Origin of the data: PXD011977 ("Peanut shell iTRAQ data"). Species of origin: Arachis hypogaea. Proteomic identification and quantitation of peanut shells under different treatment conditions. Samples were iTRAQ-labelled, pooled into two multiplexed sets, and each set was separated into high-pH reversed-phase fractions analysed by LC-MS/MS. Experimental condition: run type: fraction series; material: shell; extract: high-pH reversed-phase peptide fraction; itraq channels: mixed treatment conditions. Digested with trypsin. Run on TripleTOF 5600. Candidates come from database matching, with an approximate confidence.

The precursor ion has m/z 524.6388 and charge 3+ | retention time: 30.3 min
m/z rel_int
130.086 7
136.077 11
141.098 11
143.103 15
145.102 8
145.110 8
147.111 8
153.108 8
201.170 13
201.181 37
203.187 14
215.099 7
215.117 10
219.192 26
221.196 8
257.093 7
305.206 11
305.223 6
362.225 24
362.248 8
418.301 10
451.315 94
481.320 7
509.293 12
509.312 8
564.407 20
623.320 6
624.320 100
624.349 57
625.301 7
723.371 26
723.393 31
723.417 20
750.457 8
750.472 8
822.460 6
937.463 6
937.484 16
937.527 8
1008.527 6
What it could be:
  (itraq8)-GFDVVDAIK(itraq8), near certain, 99%
Intensity explained: 48% | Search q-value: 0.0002 | Organism: Arachis hypogaea | Order taken from the database: none
Fragment assignments: 215.099: internal DV; 305.206: whole tag; 362.225: b1; 451.315: y1; 481.320: a2; 509.312: b2; 564.407: y2; 624.320: b3; 723.393: b4; 750.472: y4; 822.460: b5; 937.484: b6; 1008.527: b7